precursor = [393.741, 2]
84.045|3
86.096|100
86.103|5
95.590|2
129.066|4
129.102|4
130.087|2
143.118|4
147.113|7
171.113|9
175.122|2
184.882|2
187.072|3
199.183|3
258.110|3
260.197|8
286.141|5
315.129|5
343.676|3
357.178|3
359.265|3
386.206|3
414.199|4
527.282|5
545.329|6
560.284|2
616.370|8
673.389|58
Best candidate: IGAGEVIK
How sure: very high
Elemental formula: C35H63N9O11 | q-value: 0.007 | Measured neutral mass: 785.467 Da | Residues whose order the peaks leave open: G4-E5
Fragment annotation:
m/z 86.10: immonium L/I
m/z 673.39: y7
m/z 171.11: b2
m/z 260.20: y2
m/z 616.37: y6
m/z 147.11: y1
m/z 545.33: y5
m/z 527.28: b6
m/z 315.13: GAGE internal
m/z 286.14: GEV internal
m/z 129.10: y1-H2O
m/z 143.12: a2
m/z 129.07: GA internal
m/z 359.27: y3
m/z 357.18: AGEV internal
m/z 187.07: GE internal
m/z 84.05: immonium E-H2O
m/z 258.11: AGE internal
m/z 130.09: y1-NH3

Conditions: Organisms in this study: Ramazzottius varieornatus and Hypsibius exemplaris. Sample conditions: material: storage cells; treatment: starved 48 h. The proteins had been digested by trypsin. The peptide ions were fragmented by HCD; the mass spectrometer was Orbitrap Exploris 480.